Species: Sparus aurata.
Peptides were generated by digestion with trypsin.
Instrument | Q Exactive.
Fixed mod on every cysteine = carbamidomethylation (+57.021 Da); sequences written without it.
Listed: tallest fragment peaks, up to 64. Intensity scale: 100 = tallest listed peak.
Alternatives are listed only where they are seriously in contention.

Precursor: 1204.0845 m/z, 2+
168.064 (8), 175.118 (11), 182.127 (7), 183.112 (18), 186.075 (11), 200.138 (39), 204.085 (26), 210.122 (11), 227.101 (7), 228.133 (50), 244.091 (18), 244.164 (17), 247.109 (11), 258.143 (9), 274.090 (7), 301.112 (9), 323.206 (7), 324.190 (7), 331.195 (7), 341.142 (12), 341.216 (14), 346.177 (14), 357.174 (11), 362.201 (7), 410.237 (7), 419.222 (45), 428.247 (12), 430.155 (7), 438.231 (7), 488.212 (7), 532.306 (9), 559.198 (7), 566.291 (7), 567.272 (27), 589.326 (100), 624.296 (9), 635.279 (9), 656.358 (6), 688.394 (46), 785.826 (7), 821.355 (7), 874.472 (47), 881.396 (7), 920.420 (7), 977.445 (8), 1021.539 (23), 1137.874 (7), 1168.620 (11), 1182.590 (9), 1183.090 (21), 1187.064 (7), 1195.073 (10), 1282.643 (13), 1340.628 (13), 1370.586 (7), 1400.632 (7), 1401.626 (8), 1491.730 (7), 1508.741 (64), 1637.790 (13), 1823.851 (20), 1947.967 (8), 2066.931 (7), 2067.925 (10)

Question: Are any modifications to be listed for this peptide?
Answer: No modifications to list.

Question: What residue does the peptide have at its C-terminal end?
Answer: Lysine, written K.

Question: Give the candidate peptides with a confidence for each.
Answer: QVINEGEEPENFFWVGIGSQK
Estimated confidence: 99%

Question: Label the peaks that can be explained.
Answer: 200.138 a2+, 210.122 b2-H2O+, 227.101 internal-EP, 228.133 b2+, 244.091 internal-NE, 258.143 y2-NH3+, 301.112 internal-NEG, 323.206 b3-H2O+, 324.190 b3-NH3+, 341.142 internal-PEN, 341.216 b3+, 357.174 internal-INE, 362.201 y3+, 419.222 y4+, 430.155 internal-NEGE, 438.231 b4-NH3+, 488.212 internal-PENF, 532.306 y5+, 566.291 b5-H2O+, 567.272 b5-NH3+, 589.326 y6+, 624.296 b6-NH3+, 635.279 internal-PENFF, 688.394 y7+, 821.355 internal-PENFFW, 874.472 y8+, 881.396 b8-H2O+, 1021.539 y9+, 1195.073 p-H2O++, 1282.643 y11+, 1508.741 y13+, 1637.790 y14+, 1823.851 y16+, 2066.931 y18+, 2067.925 y18+ isotope

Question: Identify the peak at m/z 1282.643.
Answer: For m/z 1282.643, the assignment is y11+: the last 11 residues (NFFWVGIGSQK), charge 1+.

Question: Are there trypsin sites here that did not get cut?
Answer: There are none.

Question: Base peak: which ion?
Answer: The signal at m/z 589.326 corresponds to y6+, namely the last 6 residues (GIGSQK), charge 1+.

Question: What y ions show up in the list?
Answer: y3, y4, y5, y6, y7, y8, y9, y11, y13, y14, y16 and y18.